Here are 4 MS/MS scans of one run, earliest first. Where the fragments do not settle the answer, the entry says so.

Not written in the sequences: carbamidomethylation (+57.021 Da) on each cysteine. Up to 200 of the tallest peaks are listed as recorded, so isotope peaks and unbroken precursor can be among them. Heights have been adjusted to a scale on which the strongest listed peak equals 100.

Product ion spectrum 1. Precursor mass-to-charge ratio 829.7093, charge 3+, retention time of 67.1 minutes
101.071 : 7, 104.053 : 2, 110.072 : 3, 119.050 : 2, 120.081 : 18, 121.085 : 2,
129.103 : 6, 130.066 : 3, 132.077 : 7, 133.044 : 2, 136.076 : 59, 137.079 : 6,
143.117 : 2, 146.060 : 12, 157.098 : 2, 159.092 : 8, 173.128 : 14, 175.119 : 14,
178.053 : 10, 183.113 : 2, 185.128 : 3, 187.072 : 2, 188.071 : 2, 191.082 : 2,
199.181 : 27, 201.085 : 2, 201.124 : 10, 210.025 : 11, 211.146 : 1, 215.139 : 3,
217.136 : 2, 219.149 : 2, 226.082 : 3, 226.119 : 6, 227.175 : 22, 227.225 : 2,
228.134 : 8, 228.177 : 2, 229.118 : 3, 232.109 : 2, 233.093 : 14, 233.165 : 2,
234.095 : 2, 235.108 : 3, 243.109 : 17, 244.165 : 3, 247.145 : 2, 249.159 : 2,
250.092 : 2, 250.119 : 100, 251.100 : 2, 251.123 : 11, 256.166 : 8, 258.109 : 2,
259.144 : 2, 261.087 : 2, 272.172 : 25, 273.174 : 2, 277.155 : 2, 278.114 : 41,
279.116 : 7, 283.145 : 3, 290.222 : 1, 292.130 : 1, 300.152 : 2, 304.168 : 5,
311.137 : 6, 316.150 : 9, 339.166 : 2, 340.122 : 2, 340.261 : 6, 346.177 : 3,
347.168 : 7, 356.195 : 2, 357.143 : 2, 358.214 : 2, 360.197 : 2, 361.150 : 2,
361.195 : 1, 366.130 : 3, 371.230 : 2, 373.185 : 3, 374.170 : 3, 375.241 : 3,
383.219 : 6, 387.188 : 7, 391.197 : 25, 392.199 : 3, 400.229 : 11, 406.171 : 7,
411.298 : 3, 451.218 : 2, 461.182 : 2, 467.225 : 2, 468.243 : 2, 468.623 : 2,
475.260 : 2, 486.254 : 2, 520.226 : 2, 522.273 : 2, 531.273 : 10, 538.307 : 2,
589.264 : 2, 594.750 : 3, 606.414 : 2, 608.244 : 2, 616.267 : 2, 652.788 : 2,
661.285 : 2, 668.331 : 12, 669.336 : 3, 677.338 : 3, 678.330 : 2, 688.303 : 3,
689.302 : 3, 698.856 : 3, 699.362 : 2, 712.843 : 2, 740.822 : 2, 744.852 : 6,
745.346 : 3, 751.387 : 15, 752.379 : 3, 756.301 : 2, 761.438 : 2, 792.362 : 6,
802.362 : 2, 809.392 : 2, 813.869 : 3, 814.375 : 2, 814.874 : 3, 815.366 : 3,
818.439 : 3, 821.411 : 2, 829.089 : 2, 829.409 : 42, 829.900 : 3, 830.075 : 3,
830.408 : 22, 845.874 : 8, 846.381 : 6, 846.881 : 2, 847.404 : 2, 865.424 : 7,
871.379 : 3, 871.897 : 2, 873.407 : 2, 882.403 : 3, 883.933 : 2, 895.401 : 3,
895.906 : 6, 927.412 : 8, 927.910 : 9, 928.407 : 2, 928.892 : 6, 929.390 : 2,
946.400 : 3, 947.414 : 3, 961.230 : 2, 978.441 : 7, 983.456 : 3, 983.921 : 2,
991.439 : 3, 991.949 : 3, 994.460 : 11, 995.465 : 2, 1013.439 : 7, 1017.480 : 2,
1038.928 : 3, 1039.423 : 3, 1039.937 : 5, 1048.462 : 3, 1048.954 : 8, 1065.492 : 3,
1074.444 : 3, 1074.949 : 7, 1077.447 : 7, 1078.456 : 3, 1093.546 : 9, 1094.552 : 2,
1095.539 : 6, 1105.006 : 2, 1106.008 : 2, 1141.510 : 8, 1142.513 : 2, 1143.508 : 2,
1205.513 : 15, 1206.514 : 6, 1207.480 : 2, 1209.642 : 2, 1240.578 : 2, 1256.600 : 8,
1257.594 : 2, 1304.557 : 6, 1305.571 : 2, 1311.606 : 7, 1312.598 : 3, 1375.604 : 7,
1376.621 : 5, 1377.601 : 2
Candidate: NYINQYSDIAVQMM[+15.9949]MHMQPR selected as M+1 [0.45]; else NYINQYSDIAVQMMM[+15.9949]HMQPR selected as M+1 [0.45]; else NYINQYSDIAVQM[+15.9949]MMHMQPR selected as M+1 [0.05]
From protein: Prosaposin (PSAP, A0ABI7YHN0)
Position in protein: 290-309
Observed mass: 2486.106 Da (M+1 peak)
What each peak is (best match): imm Q (101.071) | imm M (104.053) | imm H (110.072) | imm Y (136.076) | imm Y iso1 (137.079) | y1 (175.119) | int. IA (185.128) | int. DI-CO (201.124) | int. QP (226.119) | int. IN (228.134) | int. DI (229.118) | int. NQ (243.109) | int. YI-CO (249.159) | a2 (250.119) | a2 iso1 (251.123) | b2-NH3 (261.087) | y2 (272.172) | y2 iso1 (273.174) | int. YI (277.155) | b2 (278.114) | b2 iso1 (279.116) | int. QY (292.130) | int. SDI (316.150) | int. INQ (356.195) | int. YSD (366.130) | b3-H2O (373.185) | b3-NH3 (374.170) | int. SDIA (387.188) | b3 (391.197) | b3 iso1 (392.199) | y3 (400.229) | int. NQY (406.171) | y4 (531.273) | y9-NH3(2+) (594.750) | b5-NH3 (616.267) | y10(2+) (652.788) | y5 (668.331) | y5 iso1 (669.336) | y11(2+) (688.303) | y12(2+) (744.852) | y13(2+) (802.362) | y14(2+) (845.874) | y14(2+) iso1 (846.381) | y14(2+) iso2 (846.881) | y7-CH4SO (882.403) | y15(2+) (927.412) | y15(2+) iso1 (927.910) | y15(2+) iso2 (928.407) | y7 (946.400) | y16(2+) (991.439) | y16(2+) iso1 (991.949) | y17-NH3(2+) (1039.937) | y17(2+) (1048.462) | y17(2+) iso1 (1048.954) | y8 (1077.447) | y8 iso1 (1078.456) | y18(2+) (1105.006) | y9-CH4SO (1141.510) | y9-CH4SO iso1 (1142.513) | y9-CH4SO iso2 (1143.508) | y9 (1205.513) | y9 iso1 (1206.514) | y10-CH4SO (1240.578) | y10 (1304.557) | y10 iso1 (1305.571) | y11-CH4SO (1311.606) | y11-CH4SO iso1 (1312.598) | y11 (1375.604)

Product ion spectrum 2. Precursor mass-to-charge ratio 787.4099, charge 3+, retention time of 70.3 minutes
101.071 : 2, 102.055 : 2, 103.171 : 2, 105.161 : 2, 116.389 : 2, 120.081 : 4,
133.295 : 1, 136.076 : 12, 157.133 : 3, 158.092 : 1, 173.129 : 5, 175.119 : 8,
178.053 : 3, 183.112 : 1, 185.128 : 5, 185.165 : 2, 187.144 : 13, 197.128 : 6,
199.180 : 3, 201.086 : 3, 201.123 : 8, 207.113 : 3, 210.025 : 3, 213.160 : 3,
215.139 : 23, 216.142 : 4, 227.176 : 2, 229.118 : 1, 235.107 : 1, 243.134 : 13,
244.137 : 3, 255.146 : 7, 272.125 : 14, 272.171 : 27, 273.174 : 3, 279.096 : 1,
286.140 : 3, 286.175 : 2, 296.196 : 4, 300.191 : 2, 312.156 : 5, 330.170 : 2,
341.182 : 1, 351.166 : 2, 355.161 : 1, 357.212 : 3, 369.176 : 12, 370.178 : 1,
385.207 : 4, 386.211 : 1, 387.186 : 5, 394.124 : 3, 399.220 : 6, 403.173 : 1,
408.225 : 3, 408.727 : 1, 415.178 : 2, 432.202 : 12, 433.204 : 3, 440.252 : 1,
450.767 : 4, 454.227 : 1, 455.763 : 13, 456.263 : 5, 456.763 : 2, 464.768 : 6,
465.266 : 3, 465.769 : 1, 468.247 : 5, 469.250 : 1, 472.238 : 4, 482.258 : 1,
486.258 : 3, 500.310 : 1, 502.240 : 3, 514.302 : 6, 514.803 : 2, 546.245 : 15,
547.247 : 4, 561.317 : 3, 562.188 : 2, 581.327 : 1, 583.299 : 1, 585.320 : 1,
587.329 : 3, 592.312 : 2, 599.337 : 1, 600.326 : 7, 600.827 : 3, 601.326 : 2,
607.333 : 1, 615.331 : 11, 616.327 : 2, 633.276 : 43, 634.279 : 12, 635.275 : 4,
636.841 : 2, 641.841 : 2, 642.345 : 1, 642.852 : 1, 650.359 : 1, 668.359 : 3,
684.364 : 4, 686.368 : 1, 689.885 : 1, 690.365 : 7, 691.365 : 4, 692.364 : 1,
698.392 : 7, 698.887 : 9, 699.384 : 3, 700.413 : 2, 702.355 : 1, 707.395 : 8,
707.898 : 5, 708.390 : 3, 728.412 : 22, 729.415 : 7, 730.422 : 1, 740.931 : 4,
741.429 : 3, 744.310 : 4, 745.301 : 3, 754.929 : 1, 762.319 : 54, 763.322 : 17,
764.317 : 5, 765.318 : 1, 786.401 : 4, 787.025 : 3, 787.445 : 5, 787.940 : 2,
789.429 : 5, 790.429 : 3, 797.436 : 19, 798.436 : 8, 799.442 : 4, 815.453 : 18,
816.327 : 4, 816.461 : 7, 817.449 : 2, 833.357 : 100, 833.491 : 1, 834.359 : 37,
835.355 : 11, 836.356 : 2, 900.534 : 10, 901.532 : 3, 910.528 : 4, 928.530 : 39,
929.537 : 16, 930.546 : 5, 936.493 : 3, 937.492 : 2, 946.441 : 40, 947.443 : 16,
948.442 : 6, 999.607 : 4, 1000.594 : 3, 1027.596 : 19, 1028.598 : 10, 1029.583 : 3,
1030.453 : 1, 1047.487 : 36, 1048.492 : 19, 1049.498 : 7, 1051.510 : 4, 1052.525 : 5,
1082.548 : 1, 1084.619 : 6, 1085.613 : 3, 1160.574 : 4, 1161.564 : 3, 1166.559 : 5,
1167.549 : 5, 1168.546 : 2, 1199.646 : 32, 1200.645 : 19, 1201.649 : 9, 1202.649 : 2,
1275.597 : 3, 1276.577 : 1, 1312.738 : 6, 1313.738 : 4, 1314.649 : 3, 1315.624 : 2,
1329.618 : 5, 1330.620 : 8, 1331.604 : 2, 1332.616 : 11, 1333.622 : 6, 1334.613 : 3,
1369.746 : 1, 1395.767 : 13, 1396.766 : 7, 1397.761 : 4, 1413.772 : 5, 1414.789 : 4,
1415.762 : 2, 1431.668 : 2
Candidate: MRDVLLSIVGDLTIAESNCPR selected as M+1 [0.99]
From protein: Collagen type VI alpha 3 chain (COL6A3, A0ABI7X184)
Position in protein: 2215-2235
Observed mass: 2359.208 Da (M+1 peak)
What each peak is: imm E (102.055) | int. IA-CO (157.133) | y1-NH3 (158.092) | int. LS-CO (173.129) | y1 (175.119) | int. LS-H2O (183.112) | int. IA (185.128) | int. VL-CO (185.165) | int. LT-CO (187.144) | int. LT-H2O (197.128) | int. LL-CO (199.180) | int. AE (201.086) | int. LS (201.123) | int. VL (213.160) | int. LT (215.139) | int. LT iso1 (216.142) | int. LL (227.176) | int. DL (229.118) | y2-NH3 (255.146) | int. VGD (272.125) | y2 (272.171) | y2 iso1 (273.174) | int. GDL (286.140) | int. TIA (286.175) | int. SIV (300.191) | int. SIVG (357.212) | int. IVGD (385.207) | int. IVGD iso1 (386.211) | int. GDLT (387.186) | b7-H2O(2+) (399.220) | b3 (403.173) | b7(2+) (408.225) | b7(2+) iso1 (408.727) | y3-NH3 (415.178) | y3 (432.202) | y3 iso1 (433.204) | b8-H2O(2+) (455.763) | b8-H2O(2+) iso1 (456.263) | b8-H2O(2+) iso2 (456.763) | b8(2+) (464.768) | b8(2+) iso1 (465.266) | b8(2+) iso2 (465.769) | b4 (502.240) | b9(2+) (514.302) | b9(2+) iso1 (514.803) | y4 (546.245) | y4 iso1 (547.247) | a5 (587.329) | b11(2+) (600.326) | b11(2+) iso1 (600.827) | b11(2+) iso2 (601.326) | b5 (615.331) | y5 (633.276) | y5 iso1 (634.279) | y19(3+) (691.365) | b13-H2O(2+) (698.392) | b13-H2O(2+) iso1 (698.887) | b13-H2O(2+) iso2 (699.384) | a6 (700.413) | b13(2+) (707.395) | b13(2+) iso1 (707.898) | b6 (728.412) | b6 iso1 (729.415) | b6 iso2 (730.422) | y6-H2O (744.310) | b14-H2O(2+) (754.929) | y6 (762.319) | y6 iso1 (763.322) | b7-H2O (797.436) | b7-H2O iso1 (798.436) | b7-H2O iso2 (799.442) | y7-NH3 (816.327) | y7 (833.357) | y7 iso1 (834.359) | y7 iso2 (835.355) | y7 iso3 (836.356) | a8 (900.534) | a8 iso1 (901.532) | b8 (928.530) | b8 iso1 (929.537) | b8 iso2 (930.546) | y8 (946.441) | y8 iso1 (947.443) | y8 iso2 (948.442) | a9 (999.607) | b9 (1027.596) | b9 iso1 (1028.598) | y9-NH3 (1030.453) | y9 (1047.487) | y9 iso1 (1048.492) | y9 iso2 (1049.498) | b10 (1084.619) | b10 iso1 (1085.613) | y10 (1160.574) | b11 (1199.646) | b11 iso1 (1200.645) | b11 iso2 (1201.649) | b11 iso3 (1202.649) | y11 (1275.597) | b12 (1312.738) | b12 iso1 (1313.738) | y12 (1332.616) | y12 iso1 (1333.622) | b13-H2O (1395.767) | b13-H2O iso1 (1396.766) | b13-H2O iso2 (1397.761) | b13 (1413.772)

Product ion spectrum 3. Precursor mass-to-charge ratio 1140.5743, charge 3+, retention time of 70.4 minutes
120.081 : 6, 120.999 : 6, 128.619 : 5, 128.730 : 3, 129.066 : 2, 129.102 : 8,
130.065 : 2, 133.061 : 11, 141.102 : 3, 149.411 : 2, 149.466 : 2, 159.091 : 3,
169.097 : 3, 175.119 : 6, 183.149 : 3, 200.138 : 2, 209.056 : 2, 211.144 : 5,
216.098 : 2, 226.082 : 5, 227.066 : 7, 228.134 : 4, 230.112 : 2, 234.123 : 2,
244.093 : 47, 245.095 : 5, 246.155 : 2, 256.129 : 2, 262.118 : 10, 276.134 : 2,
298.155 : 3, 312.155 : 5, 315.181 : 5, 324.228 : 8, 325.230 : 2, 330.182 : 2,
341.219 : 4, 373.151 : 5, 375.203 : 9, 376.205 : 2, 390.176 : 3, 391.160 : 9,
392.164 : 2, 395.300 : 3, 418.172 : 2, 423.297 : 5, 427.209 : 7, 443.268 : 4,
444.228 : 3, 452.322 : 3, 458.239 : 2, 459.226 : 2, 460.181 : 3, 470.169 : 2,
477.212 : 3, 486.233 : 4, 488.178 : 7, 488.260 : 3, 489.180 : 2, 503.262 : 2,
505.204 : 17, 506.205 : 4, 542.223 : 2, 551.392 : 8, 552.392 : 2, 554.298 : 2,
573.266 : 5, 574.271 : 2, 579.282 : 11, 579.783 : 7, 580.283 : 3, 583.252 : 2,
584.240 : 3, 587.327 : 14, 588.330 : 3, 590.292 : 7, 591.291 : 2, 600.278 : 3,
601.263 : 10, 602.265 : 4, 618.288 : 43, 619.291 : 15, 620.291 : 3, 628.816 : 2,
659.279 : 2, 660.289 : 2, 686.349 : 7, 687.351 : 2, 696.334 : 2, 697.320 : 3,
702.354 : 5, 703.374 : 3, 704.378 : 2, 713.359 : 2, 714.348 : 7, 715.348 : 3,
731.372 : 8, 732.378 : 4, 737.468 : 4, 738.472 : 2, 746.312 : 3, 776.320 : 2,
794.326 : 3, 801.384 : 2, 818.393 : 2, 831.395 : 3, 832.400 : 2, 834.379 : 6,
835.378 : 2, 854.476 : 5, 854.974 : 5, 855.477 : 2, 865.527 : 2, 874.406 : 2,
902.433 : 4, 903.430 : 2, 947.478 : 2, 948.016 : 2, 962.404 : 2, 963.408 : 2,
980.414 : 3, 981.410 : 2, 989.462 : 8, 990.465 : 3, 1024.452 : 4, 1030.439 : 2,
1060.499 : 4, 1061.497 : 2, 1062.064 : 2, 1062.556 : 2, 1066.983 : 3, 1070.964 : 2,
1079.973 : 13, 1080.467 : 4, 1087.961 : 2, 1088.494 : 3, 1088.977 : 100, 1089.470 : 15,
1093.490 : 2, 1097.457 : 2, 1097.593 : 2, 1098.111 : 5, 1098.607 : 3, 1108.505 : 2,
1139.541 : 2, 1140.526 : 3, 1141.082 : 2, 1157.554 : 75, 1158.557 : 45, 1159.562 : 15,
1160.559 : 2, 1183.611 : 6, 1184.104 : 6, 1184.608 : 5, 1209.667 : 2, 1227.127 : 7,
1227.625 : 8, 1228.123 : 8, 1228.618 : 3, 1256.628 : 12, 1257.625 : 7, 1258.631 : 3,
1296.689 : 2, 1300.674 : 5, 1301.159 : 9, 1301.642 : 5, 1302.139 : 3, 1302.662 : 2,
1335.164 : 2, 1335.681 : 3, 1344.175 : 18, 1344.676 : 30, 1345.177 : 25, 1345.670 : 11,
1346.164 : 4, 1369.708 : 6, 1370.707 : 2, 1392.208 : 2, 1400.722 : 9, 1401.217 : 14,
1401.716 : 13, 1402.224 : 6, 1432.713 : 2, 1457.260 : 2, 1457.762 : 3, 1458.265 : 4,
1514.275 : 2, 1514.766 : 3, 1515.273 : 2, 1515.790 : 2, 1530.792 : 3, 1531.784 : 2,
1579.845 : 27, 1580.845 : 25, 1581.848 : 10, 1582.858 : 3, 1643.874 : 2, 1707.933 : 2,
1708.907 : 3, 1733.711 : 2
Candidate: DQFNLISFSGDATQWKPLLVPASAEDVNQAR selected as M+2 [0.99]
From protein: Inter-alpha-trypsin inhibitor heavy chain 4 (ITIH4, A0ABI7XZM6)
Position in protein: 362-392
Observed mass: 3418.701 Da (M+2 peak)
What each peak is: imm F (120.081) | int. PA-CO (141.102) | imm W (159.091) | int. PA (169.097) | y1 (175.119) | int. PL-CO (183.149) | int. NL-CO (200.138) | int. PL (211.144) | a2 (216.098) | b2-H2O (226.082) | b2-NH3 (227.066) | int. NL (228.134) | int. TQ (230.112) | int. FN-CO (234.123) | b2 (244.093) | b2 iso1 (245.095) | y2 (246.155) | int. PAS (256.129) | int. FN (262.118) | int. QF (276.134) | int. WK (315.181) | int. PLL (324.228) | int. PLL iso1 (325.230) | int. NLI (341.219) | b3-H2O (373.151) | int. FNL (375.203) | int. FNL iso1 (376.205) | int. QFN (390.176) | b3 (391.160) | b3 iso1 (392.164) | int. PLLV (423.297) | int. KPLL (452.322) | a4 (477.212) | y9-H2O(2+) (486.233) | b4-NH3 (488.178) | y4 (488.260) | b4-NH3 iso1 (489.180) | int. QFNL (503.262) | b4 (505.204) | b4 iso1 (506.205) | y11(2+) (579.282) | y11(2+) iso1 (579.783) | y11(2+) iso2 (580.283) | y5 (587.327) | y5 iso1 (588.330) | a5 (590.292) | a5 iso1 (591.291) | b5-H2O (600.278) | b5-NH3 (601.263) | b5-NH3 iso1 (602.265) | b5 (618.288) | b5 iso1 (619.291) | b5 iso2 (620.291) | y12(2+) (628.816) | y6 (702.354) | a6 (703.374) | a6 iso1 (704.378) | b6-H2O (713.359) | b6-NH3 (714.348) | b6-NH3 iso1 (715.348) | b6 (731.372) | b6 iso1 (732.378) | b7-NH3 (801.384) | y7 (831.395) | y7 iso1 (832.400) | y16(2+) (854.476) | y16(2+) iso1 (854.974) | y16(2+) iso2 (855.477) | y8 (902.433) | y8 iso1 (903.430) | y9 (989.462) | y9 iso1 (990.465) | y10 (1060.499) | y10 iso1 (1061.497) | y19(2+) (1062.064) | y19(2+) iso1 (1062.556) | y20(2+) (1097.593) | y11 (1157.554) | y11 iso1 (1158.557) | y11 iso2 (1159.562) | y11 iso3 (1160.559) | y22(2+) (1183.611) | y22(2+) iso1 (1184.104) | y22(2+) iso2 (1184.608) | y23(2+) (1227.127) | y23(2+) iso1 (1227.625) | y23(2+) iso2 (1228.123) | y23(2+) iso3 (1228.618) | y12 (1256.628) | y12 iso1 (1257.625) | y12 iso2 (1258.631) | y25-H2O(2+) (1335.164) | y25(2+) (1344.175) | y25(2+) iso1 (1344.676) | y25(2+) iso2 (1345.177) | y25(2+) iso3 (1345.670) | y13 (1369.708) | y13 iso1 (1370.707) | y26-NH3(2+) (1392.208) | y26(2+) (1400.722) | y26(2+) iso1 (1401.217) | y26(2+) iso2 (1401.716) | y26(2+) iso3 (1402.224) | y27(2+) (1457.260) | y27(2+) iso1 (1457.762) | y27(2+) iso2 (1458.265) | y28(2+) (1514.275) | y28(2+) iso1 (1514.766) | y28(2+) iso2 (1515.273) | y15 (1579.845) | y15 iso1 (1580.845) | y15 iso2 (1581.848) | y15 iso3 (1582.858) | y16 (1707.933)

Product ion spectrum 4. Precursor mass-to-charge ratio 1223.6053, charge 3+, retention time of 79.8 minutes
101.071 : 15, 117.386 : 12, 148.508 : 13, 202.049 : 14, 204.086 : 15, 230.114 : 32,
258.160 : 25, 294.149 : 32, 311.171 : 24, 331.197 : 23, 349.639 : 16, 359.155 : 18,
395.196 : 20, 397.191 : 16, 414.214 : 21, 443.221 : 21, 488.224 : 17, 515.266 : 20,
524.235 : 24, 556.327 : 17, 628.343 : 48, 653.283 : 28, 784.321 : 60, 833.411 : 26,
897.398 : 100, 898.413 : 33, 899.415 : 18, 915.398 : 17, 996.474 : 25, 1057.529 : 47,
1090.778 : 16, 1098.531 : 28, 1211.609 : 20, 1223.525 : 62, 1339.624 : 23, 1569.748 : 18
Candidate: WVQTLSDQVQEEVLNTQVTQELTVLMEETM[+15.9949]K selected as M+3 [0.80]; else WVQTLSDQVQEEVLNTQVTQ[+0.9840]ELTVLMEETM[+15.9949]K selected as M+2 [0.05]; else anything else [0.15]
From protein: Apolipoprotein E (NOP53, A0ABI7Y791)
Position in protein: 55-85
Observed mass: 3667.794 Da (M+3 peak)
What each peak is (best match): imm Q (101.071) | int. QT (230.114) | a2 (258.160) | y2 (294.149) | y3-CH4SO (331.197) | int. TQE (359.155) | y3 (395.196) | b3-NH3 (397.191) | b3 (414.214) | b4 (515.266) | y4 (524.235) | b5 (628.343) | y5 (653.283) | y6 (784.321) | y7-CH4SO (833.411) | y7 (897.398) | y8 (996.474) | b9 (1057.529) | y11 (1339.624)

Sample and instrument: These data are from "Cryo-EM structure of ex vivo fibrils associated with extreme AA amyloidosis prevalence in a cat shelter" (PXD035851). In terms of species, the sample is from Felis catus. AA amyloid fibrils were extracted post-mortem from the kidney of a domestic short hair cat that died of renal failure in a shelter with high AA amyloidosis prevalence. The fibril extract was analysed by cryo-EM for structure and by LC-MS/MS to identify the fibril protein (serum amyloid A). There is a single proteomics run and no comparison groups. Recorded for this sample: strain: domestic short hair; material: kidney; health: AA amyloidosis with renal failure; setting: animal shelter. enzyme=trypsin. Mass spectrometer Q Exactive, fragmentation HCD.